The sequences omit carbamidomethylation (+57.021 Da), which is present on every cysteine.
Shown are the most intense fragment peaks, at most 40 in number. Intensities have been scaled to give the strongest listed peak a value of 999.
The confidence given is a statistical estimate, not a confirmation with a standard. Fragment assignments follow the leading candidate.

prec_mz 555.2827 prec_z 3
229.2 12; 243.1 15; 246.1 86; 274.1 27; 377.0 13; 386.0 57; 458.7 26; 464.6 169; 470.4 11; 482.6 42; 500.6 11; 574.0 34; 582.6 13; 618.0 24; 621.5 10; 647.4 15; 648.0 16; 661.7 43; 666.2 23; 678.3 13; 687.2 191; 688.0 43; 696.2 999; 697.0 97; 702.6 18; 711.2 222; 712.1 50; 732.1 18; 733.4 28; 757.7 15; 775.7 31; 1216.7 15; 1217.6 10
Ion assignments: y_5++ 386.0, y_8++ 574.0, y_10++ 696.2, y_10+++ 464.6, b_2 274.1, a_2 246.1, y_10-H2O++ or y_10-NH3++ 687.2
Proposed sequence: CLPFFNDRPWRR
Assignment confidence: 90%
Alternatives: none
PTMs: only the fixed ones | Chemical formula: C76H110N24O17S | Calculated monoisotopic mass: 1662.8201 Da | Intensity explained: 65% | Protein: Laminin subunit gamma-1 (LAMC1, P11047) | Protein positions: 319-330 | Taxon: Homo sapiens | Residues the ladder does not order: C1-L2, P3-F4, F5-D7, R8-R12

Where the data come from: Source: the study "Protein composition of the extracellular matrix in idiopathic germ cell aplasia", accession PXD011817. Biological source: Homo sapiens. The study asks which changes in the testicular extracellular matrix accompany idiopathic germ cell aplasia in infertile men. Decellularized ECM from testis tissue of 10 men with idiopathic non-obstructive azoospermia, split into positive sperm retrieval versus germ cell aplasia, was profiled by label-free proteomics in technical triplicate. The sample: material: testis decellularized extracellular matrix; clinical group: idiopathic non-obstructive azoospermia; extract: urea/thiourea/CHAPS/Zwittergent solubilized ECM proteins, tryptic FASP digest. Proteolysis was carried out with trypsin. Instrument: LTQ Orbitrap. Expect fragment mass errors of up to 0.5 m/z.